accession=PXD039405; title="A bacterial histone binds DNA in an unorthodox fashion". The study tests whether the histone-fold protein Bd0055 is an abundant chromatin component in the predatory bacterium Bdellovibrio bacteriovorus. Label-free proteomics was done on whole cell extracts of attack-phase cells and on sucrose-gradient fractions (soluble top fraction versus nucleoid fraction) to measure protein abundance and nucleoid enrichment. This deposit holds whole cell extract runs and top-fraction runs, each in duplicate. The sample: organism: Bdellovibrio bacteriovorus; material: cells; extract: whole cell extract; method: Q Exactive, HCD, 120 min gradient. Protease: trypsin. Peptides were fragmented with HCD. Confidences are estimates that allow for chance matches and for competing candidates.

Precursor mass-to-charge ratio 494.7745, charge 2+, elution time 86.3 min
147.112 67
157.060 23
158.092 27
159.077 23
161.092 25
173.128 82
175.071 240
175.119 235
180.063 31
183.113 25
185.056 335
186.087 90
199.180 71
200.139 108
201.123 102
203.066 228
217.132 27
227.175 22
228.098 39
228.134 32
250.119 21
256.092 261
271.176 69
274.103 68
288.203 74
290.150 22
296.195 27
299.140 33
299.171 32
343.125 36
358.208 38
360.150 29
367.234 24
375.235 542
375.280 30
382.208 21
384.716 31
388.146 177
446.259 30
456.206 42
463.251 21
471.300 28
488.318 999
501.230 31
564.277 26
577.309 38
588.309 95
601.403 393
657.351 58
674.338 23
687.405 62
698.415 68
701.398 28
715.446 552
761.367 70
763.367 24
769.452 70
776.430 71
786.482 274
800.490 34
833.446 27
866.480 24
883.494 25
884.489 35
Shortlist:
1. DSANIISIR (0.99)
Modifications: none | Monoisotopic mass: 987.5349 Da | Precursor mass error: -0.5 ppm | Explained intensity: 81% | Species: Bdellovibrio bacteriovorus | Measured neutral mass: 987.534 Da | Order not fixed by the main ion series: D1-S2
Assigned peaks: 158.092 y1-NH3, 159.077 internal SA, 173.128 internal IS-CO, 175.071 a2, 175.119 y1, 183.113 internal IS-H2O, 185.056 b2-H2O, 186.087 internal AN, 199.180 internal II-CO, 200.139 internal NI-CO, 201.123 internal IS, 203.066 b2, 227.175 internal II, 228.134 internal NI, 256.092 b3-H2O, 271.176 y2-NH3, 274.103 b3, 288.203 y2, 299.171 internal ANI, 358.208 y3-NH3, 360.150 a4, 375.235 y3, 388.146 b4, 488.318 y4, 501.230 b5, 601.403 y5, 698.415 y6-NH3, 715.446 y6, 769.452 y7-NH3, 786.482 y7